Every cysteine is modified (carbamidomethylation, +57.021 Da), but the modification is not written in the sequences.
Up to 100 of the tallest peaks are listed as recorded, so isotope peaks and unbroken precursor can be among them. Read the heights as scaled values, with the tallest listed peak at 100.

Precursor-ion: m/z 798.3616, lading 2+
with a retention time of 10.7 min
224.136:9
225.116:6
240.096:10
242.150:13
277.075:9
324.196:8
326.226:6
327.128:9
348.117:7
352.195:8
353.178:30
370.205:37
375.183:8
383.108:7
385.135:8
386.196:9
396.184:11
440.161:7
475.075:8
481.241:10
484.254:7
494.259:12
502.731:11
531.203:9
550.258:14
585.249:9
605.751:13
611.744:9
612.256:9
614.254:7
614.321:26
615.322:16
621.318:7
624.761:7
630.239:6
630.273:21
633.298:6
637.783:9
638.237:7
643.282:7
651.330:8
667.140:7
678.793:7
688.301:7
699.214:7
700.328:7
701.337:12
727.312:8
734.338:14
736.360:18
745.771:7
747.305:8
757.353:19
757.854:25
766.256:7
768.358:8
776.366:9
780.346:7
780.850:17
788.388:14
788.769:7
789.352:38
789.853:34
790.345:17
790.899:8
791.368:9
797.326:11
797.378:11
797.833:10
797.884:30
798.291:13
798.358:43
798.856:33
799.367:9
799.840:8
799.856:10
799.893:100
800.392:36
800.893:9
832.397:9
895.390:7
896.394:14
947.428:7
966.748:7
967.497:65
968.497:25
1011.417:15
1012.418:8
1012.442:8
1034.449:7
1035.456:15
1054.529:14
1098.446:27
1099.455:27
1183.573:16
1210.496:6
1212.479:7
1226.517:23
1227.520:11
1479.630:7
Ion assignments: 224.136: b_2-H2O; 242.150: b_2; 352.195: b_3-H2O; 353.178: b_3-NH3; 370.205: b_3; 481.241: b_4-NH3; 494.259: y_4; 700.328: b_6; 734.338: y_12(2+); 736.360: y_6; 789.352: precursor-H2O(2+); 789.853: precursor-H2O(2+) iso1; 798.358: precursor(2+); 798.856: precursor(2+) iso1; 832.397: y_7-CH4SO; 896.394: y_7; 1011.417: y_8; 1012.418: y_8 iso1; 1034.449: y_9-CH4SO; 1098.446: y_9; 1099.455: y_9 iso1; 1226.517: y_10; 1227.520: y_10 iso1
Rank 1: QLQQSDCQNSLM[Oxidation]K (prob. 99%)
Mass error: +0.4 ppm | Backbone bonds with an ion: 8 of 12 | Source protein: Dedicator of cytokinesis protein 10 (Dock10, Q8BZN6) | Protein's organism: Mus musculus | Measured neutral mass: 1594.709 Da
Likely co-fragmented peptide: EQGVESPGAQPASSPR (2+, m/z 798.88): 614.321: y_6; 630.273: b_6; 967.497: y_10; 1054.529: y_11; 1183.573: y_12

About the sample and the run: This one is from Mus musculus. Sample conditions: material: spleen macrophages; health: beta-thalassemia; genotype: Hbbth3/+ (heterozygous beta1/beta2 globin deletion). Enzyme: trypsin. Analysis was carried out on timsTOF Pro 2.